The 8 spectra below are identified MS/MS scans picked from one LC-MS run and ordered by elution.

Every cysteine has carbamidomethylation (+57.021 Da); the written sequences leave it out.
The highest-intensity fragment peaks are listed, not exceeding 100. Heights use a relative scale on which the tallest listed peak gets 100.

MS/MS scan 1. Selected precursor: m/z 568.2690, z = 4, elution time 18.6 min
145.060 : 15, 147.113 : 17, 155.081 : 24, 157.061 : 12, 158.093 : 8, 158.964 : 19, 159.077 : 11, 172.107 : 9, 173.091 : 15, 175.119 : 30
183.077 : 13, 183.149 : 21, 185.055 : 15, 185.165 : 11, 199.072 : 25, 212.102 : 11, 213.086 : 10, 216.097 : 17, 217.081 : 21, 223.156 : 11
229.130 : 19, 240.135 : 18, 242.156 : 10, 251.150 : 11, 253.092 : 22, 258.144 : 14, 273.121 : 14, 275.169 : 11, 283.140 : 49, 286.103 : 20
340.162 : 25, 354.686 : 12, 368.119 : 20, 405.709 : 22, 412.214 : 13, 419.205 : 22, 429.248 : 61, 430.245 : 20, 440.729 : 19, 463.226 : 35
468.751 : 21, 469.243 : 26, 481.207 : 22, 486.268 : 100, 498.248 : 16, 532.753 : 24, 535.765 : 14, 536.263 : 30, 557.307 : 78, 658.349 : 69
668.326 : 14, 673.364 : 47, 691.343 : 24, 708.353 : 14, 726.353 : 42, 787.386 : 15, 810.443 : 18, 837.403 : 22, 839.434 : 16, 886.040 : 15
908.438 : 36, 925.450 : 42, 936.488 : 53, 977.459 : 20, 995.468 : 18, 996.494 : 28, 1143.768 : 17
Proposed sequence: KVIHDDEASSEASNETAGPGQK [0.99]
Chemical formula: C92H148N28O39; Calculated mass: 2269.0458 Da; Taxon: Madurella mycetomatis
Assigned peaks:
y1	147.11
int GPG	212.10
y2-NH3	258.14
y2	275.17
int PGQ	283.14
int GPGQ	340.16
b6++	354.69
int HDD	368.12
y4-NH3	412.21
b7++	419.21
y4	429.25
y5-NH3	469.24
y5	486.27
b9++	498.25
b10-H2O++	532.75
y6	557.31
y7	658.35
b6-NH3	691.34
y8	787.39
b7	837.40
b8	908.44
b9-H2O	977.46
b9	995.47

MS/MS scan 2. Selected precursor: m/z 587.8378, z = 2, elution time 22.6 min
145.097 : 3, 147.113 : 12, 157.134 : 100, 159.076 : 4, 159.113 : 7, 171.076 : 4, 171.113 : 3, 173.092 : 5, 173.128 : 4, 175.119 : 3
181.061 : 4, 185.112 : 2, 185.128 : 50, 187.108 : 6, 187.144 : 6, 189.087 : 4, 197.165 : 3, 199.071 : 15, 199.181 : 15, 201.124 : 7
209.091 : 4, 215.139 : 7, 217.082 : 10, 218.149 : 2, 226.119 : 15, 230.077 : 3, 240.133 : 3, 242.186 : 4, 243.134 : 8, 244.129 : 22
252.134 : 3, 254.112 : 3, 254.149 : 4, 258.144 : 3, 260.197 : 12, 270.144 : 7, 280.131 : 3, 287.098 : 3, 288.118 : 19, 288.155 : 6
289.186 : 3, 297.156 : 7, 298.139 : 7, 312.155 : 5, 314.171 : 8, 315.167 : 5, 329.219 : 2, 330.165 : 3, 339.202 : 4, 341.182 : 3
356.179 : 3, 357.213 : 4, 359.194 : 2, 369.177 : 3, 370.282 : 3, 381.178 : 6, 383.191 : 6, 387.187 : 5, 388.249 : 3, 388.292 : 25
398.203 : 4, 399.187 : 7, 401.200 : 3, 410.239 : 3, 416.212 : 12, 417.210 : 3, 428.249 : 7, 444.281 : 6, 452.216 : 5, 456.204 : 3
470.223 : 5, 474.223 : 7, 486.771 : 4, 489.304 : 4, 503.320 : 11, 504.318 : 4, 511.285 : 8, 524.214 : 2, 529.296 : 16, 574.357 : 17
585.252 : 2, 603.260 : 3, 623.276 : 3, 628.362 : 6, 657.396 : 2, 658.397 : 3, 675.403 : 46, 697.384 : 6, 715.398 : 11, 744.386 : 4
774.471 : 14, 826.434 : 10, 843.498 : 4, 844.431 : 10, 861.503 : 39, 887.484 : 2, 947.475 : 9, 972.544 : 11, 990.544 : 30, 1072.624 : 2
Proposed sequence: ALESVTADKLK [0.99]
Chemical formula: C51H91N13O18; Calculated mass: 1173.6605 Da; Taxon: Madurella mycetomatis
Assigned peaks:
int TA-CO	145.10
y1	147.11
a2	157.13
int SV-CO	159.11
int TA	173.09
int VT-CO	173.13
b2	185.13
int SV	187.11
int ES-CO	189.09
int ES-H2O	199.07
int VT	201.12
int LE-CO	215.14
int ES	217.08
y2-H2O	242.19
int LE	243.13
int DK	244.13
y2	260.20
int SVT-H2O	270.14
int TAD	288.12
int SVT	288.16
int LES-H2O	312.16
b3	314.17
int ADK	315.17
int LES	330.17
int DKL	357.21
int SVTA	359.19
y3-H2O	370.28
b4-H2O	383.19
int VTAD	387.19
y3	388.29
b4	401.20
int TADK	416.21
int ADKL	428.25
y9-H2O++	486.77
y4	503.32
y5	574.36
y6-H2O	657.40
y6	675.40
y7	774.47
y8-H2O	843.50
y8	861.50
y9-H2O	972.54
y9	990.54

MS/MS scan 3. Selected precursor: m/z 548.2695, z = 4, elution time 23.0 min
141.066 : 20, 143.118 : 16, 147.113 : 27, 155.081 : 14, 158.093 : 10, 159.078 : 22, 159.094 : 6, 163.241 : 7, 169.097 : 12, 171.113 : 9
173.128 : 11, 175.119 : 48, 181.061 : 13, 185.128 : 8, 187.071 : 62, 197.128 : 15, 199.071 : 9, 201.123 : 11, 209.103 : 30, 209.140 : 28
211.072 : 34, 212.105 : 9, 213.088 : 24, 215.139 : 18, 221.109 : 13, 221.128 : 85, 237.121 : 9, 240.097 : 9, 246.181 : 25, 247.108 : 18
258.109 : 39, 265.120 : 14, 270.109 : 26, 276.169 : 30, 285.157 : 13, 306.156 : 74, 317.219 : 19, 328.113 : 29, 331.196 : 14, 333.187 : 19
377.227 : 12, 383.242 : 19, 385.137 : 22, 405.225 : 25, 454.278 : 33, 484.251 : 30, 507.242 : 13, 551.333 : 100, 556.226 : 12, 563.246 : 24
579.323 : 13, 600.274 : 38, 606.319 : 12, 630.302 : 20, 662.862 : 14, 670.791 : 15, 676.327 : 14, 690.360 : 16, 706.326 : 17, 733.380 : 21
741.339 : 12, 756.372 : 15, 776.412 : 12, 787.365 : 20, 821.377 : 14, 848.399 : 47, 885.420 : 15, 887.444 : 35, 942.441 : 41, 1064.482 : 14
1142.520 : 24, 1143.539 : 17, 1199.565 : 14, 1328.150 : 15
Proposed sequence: GEALYRHDAEGPDDLPAHVK [0.99]
Chemical formula: C95H144N28O32; Calculated mass: 2189.0501 Da; Taxon: Madurella mycetomatis
Assigned peaks:
y1	147.11
a2	159.08
b2	187.07
b3-H2O	240.10
y2	246.18
b3	258.11
int GPD	270.11
y5++	276.17
int PAH	306.16
int PDD	328.11
y3	383.24
int GPDD	385.14
int PAHV	405.23
y4	454.28
b9++	507.24
y5	551.33
b10-NH3++	563.25
b11++	600.27
b6	690.36
b13++	706.33
b8	942.44
b10	1142.52
b11	1199.57

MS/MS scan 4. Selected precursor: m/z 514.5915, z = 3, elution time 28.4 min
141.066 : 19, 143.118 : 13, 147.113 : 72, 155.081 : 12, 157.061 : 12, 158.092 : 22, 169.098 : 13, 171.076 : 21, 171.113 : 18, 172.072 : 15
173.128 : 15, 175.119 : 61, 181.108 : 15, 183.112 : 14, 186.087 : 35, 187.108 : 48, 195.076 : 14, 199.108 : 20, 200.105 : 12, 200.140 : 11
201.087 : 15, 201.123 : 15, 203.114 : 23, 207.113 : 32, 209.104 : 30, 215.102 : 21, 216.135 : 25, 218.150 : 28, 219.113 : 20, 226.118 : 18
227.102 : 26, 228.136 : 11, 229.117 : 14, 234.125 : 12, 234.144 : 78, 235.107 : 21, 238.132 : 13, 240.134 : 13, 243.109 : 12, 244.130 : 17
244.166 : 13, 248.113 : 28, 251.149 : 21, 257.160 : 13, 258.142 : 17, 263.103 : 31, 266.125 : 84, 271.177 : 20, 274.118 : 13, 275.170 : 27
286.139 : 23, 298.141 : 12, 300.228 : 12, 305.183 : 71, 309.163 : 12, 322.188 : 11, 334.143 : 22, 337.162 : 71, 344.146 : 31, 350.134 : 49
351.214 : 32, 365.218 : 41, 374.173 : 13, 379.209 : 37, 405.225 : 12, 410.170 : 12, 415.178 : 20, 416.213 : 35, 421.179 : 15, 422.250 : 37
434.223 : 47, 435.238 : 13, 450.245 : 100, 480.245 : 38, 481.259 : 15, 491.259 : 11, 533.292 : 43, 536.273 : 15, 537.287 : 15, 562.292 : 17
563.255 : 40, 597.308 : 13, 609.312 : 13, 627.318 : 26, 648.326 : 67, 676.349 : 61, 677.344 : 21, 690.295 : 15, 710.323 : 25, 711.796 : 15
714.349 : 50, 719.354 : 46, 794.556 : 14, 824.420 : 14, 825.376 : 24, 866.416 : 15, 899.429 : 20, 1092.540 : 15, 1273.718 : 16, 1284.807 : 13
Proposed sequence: IGAHAPEFADVEASK [0.99]
Chemical formula: C68H104N18O23; Calculated mass: 1540.7522 Da; Taxon: Madurella mycetomatis
Assigned peaks:
a2	143.12
y1	147.11
b2	171.11
y4-NH3++	209.10
y2-H2O	216.14
y2	234.14
y5-H2O++	258.14
int GAH	266.13
int ADV	286.14
int APE	298.14
y3	305.18
int GAHA	337.16
int DVE	344.15
a4	351.21
int PEF	374.17
b4	379.21
y4-H2O	416.21
a5	422.25
y4	434.22
b5	450.25
y5	533.29
y6	648.33
b7	676.35
y7	719.35
y8	866.42
y10	1092.54

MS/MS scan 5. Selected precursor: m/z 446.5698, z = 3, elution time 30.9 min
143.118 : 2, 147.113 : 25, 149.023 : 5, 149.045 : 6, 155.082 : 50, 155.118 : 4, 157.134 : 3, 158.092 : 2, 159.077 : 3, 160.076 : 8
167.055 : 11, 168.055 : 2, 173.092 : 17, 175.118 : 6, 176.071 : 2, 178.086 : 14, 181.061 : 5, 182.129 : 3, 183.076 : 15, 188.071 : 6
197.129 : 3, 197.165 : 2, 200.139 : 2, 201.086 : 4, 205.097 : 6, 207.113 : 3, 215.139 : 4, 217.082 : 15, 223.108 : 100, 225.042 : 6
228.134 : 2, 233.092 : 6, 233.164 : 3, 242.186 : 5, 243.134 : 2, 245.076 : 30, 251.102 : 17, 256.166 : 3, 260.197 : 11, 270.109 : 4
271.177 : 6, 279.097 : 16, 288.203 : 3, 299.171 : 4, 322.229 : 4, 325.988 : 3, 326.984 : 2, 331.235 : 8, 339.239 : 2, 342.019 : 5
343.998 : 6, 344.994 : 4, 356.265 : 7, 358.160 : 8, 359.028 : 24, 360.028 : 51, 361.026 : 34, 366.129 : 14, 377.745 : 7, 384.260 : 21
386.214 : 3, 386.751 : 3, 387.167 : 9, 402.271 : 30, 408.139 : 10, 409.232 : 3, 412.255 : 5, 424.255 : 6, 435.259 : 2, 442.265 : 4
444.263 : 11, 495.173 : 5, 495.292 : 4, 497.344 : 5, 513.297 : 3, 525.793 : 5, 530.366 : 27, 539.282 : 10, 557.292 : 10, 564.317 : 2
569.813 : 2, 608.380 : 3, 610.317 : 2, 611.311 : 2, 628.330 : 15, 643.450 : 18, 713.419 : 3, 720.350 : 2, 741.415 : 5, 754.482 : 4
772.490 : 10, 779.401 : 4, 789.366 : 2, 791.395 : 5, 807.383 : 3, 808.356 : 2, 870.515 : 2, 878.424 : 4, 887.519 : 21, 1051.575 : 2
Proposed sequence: EASYDEIKAAIK [0.99]
Chemical formula: C59H96N14O21; Calculated mass: 1336.6874 Da; Taxon: Madurella mycetomatis
Assigned peaks:
y1	147.11
a2	173.09
b2-H2O	183.08
b2	201.09
y2-H2O	242.19
int AAI	256.17
y2	260.20
b3-H2O	270.11
int KAA	271.18
y6++	322.23
y3	331.24
int DEI	358.16
int SYD	366.13
y7-H2O++	377.75
y4-H2O	384.26
y7++	386.75
y4	402.27
int YDE	408.14
y8-H2O++	435.26
int EIKA	442.27
y8++	444.26
int SYDE	495.17
y9++	525.79
y5	530.37
y6	643.45
y7-H2O	754.48
y7	772.49
y8	887.52

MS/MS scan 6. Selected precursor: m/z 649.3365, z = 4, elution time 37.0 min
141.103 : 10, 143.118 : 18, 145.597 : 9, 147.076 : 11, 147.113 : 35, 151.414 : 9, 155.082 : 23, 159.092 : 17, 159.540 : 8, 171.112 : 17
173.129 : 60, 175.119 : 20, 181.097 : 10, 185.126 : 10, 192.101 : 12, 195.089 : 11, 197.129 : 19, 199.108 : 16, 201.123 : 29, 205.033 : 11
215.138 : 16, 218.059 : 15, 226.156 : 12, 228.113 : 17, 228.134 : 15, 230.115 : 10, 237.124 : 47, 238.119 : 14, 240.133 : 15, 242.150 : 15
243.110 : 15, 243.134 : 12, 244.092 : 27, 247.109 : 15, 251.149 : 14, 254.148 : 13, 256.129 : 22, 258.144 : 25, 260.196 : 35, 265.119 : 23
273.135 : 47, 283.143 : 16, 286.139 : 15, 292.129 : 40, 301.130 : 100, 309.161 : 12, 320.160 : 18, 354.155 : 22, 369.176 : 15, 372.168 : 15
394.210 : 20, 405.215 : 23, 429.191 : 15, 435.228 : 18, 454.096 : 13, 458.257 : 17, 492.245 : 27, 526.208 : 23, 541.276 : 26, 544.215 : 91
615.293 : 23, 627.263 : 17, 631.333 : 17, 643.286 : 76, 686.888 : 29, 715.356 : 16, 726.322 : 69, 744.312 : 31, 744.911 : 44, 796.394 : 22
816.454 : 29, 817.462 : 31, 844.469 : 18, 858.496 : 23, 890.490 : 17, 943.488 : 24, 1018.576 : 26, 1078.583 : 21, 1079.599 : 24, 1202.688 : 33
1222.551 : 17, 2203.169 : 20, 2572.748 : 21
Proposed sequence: HYAGDVTYTVDGITDKNKDQLLK [0.90]
Chemical formula: C114H180N30O39; Calculated mass: 2593.3024 Da
Assigned peaks:
y1	147.11
int AGD	244.09
y2	260.20
a2	273.14
int DGI	286.14
int YAG	292.13
b2	301.13
b3-H2O	354.16
b3	372.17
b4	429.19
y12+++	458.26
b5-H2O	526.21
b5	544.22
a6	615.29
b6	643.29
y12++	686.89
b7-H2O	726.32
y15++	844.47
y7	858.50
y10	1202.69
b11	1222.55

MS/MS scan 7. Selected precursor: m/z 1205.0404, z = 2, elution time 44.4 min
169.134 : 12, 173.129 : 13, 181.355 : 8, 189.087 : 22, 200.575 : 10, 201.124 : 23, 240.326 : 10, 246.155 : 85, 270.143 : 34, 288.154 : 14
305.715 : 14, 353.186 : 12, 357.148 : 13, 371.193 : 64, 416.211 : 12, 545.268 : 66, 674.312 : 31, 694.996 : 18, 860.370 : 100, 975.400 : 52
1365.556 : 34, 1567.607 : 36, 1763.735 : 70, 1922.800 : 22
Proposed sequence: TSVTVGTPVSDQFDDGEEPSDAR [0.90]
Chemical formula: C99H153N27O43; Calculated mass: 2408.0616 Da; Taxon: Madurella mycetomatis
Assigned peaks:
int VT-CO	173.13
b2	189.09
int VT	201.12
y2	246.16
b3-H2O	270.14
b3	288.15
b4-H2O	371.19
y5	545.27
y6	674.31
y8	860.37
y9	975.40
y12	1365.56
y14	1567.61
y16	1763.74

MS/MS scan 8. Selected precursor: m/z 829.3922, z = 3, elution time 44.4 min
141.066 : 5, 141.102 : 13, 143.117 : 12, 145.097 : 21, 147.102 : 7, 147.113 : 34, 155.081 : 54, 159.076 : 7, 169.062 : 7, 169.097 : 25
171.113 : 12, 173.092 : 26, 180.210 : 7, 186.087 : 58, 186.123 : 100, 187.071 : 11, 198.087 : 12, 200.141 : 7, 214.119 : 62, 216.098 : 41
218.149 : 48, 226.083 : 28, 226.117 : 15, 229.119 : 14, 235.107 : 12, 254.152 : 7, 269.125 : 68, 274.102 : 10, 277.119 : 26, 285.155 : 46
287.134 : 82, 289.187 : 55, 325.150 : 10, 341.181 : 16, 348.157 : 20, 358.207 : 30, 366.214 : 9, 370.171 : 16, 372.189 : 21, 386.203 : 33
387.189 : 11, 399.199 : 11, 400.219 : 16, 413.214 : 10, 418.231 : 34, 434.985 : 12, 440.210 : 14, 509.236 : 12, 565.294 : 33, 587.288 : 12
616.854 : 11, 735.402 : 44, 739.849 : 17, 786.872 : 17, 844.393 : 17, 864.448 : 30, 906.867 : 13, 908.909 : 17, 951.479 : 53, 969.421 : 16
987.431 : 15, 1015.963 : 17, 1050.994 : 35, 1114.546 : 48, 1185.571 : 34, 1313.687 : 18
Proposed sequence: ATNVANVEDSGDKAYSEGLFEAAK [0.99]
Chemical formula: C106H164N28O41; Calculated mass: 2485.1609 Da; Taxon: Madurella mycetomatis
Assigned peaks:
int VA-CO	143.12
y3++	145.10
y1	147.11
b2-H2O	155.08
int EG-CO	159.08
int EG-H2O	169.06
int VA	171.11
b2	173.09
int AN	186.09
int NV-CO	186.12
int EG	187.07
int TN-H2O	198.09
int NV	214.12
int TN	216.10
y2	218.15
int VE	229.12
int AY	235.11
b3-H2O	269.13
int SEG	274.10
int FE	277.12
int NVA	285.16
b3	287.13
y3	289.19
int FEA	348.16
a4	358.21
int GDKA	372.19
b4	386.20
int SEGL	387.19
int NVAN	399.20
y4-H2O	400.22
y4	418.23
b5-NH3	440.21
y5	565.29
y7	735.40
y15++	786.87
y16++	844.39
y8	864.45
y17++	908.91
y9	951.48
y20++	1050.99
y10	1114.55
y11	1185.57
y12	1313.69

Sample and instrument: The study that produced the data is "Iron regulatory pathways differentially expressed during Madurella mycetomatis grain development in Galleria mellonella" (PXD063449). Sample source (organism): Madurella mycetomatis. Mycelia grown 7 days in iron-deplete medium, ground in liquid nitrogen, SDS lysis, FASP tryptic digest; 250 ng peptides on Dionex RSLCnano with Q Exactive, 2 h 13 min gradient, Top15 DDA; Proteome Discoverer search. Sample conditions: strain: MM55; material: mycelia; treatment: iron limitation; time: 7 days; medium: iron-deplete yeast nitrogen base with glucose and glutamine, pH 6.5; extract: SDS lysate, FASP tryptic digest. Proteins were cut into peptides with trypsin. The instrument in this experiment was Q Exactive; ions were fragmented by HCD.